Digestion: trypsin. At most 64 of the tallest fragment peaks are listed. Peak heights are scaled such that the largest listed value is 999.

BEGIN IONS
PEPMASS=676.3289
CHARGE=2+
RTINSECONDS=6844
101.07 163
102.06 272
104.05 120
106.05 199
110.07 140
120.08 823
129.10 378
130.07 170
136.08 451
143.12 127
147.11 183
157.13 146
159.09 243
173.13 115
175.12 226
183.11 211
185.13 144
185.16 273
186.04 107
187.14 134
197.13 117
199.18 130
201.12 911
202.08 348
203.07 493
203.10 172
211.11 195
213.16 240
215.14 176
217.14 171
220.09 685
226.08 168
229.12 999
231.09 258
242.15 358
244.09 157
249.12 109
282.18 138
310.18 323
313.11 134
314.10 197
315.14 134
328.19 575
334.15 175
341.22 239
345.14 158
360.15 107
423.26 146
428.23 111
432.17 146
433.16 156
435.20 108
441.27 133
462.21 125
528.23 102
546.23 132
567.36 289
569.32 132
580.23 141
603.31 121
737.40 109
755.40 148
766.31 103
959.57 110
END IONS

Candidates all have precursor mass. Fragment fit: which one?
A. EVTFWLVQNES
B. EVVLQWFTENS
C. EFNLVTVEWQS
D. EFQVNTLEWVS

Option: B; peptide: EVVLQWFTENS. Matched b and y ions: 2 for A, 6 for B, 2 for C and 1 for D.

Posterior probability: 99%
Ions assigned: 229.12 b2, 201.12 a2, 120.08 immonium F, 220.09 y2, 328.19 b3, 203.07 y2-NH3, 242.15 int(LQ), 202.08 y2-H2O, 310.18 b3-H2O, 185.16 int(VL-CO), 102.06 a1, 159.09 immonium W, 213.16 int(VL), 341.22 int(VLQ), 106.05 y1, 211.11 b2-H2O, 334.15 int(WF), 226.08 int(EN-H2O), 101.07 immonium Q, 345.14 int(TEN), 244.09 int(EN), 433.16 y4-NH3, 755.40 b6, 423.26 b4-H2O, 432.17 y4-H2O, 580.23 y5-NH3, 315.14 int(QW), 441.27 b4, 462.21 int(QWF), 428.23 int(LQW), 737.40 b6-H2O, 249.12 int(FT), 435.20 int(WFT), 766.31 y6-NH3